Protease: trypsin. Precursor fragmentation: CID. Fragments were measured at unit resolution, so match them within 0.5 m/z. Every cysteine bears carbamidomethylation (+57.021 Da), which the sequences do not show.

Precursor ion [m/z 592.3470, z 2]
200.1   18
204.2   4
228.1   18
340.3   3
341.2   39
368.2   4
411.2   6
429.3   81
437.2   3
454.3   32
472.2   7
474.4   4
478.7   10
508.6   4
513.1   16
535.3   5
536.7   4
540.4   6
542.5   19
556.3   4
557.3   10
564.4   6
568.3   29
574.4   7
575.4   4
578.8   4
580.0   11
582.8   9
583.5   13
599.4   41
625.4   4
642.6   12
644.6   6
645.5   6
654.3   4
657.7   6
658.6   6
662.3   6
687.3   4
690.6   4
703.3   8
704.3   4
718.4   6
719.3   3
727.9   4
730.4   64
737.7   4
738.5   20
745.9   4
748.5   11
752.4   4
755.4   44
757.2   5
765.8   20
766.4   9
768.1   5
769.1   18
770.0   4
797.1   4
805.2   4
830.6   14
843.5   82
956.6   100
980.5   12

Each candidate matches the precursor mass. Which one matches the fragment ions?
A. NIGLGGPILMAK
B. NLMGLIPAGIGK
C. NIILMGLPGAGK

Selected: C, NIILMGLPGAGK.

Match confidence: 99%
Peak identities: 200.1: a2, 204.2: y2, 228.1: b2, 341.2: b3, 411.2: y5-H2O, 429.3: y5, 454.3: b4, 478.7: y10^2, 542.5: y6, 557.3: a5, 568.3: b5-NH3, 583.5: precursor-H2O^2, 599.4: y7, 625.4: b6-NH3, 730.4: y8, 738.5: b7-NH3, 755.4: b7, 843.5: y9, 956.6: y10, 980.5: b10